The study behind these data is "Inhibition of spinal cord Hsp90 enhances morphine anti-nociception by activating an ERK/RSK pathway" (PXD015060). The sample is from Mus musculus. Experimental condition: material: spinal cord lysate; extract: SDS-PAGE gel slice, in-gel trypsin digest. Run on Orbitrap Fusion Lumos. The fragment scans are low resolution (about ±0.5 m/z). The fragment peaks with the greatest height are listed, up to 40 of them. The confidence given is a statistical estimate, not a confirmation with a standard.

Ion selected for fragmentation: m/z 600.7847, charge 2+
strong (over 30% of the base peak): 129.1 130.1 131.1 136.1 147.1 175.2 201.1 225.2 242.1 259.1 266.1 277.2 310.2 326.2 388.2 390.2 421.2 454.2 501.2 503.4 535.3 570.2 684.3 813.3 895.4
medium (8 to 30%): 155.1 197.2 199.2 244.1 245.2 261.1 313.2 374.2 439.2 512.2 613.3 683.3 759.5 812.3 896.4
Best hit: LQM[Oxidation]ELMEYK (very high)
Mods: oxidation on M3
Precursor mass error: -1.5 ppm
Bond coverage: 7 of 8
Measured neutral mass: 1199.555 Da
Order not shown by the fragments: L1-Q2
Assigned peaks: y1-H2O (129.1) | Imm-Y (136.1) | y1 (147.1) | b2 (242.1) | y2 (310.2) | y3 (439.2) | y4 (570.2) | b5-H2O (613.3) | y5 (683.3) | y6 (812.3)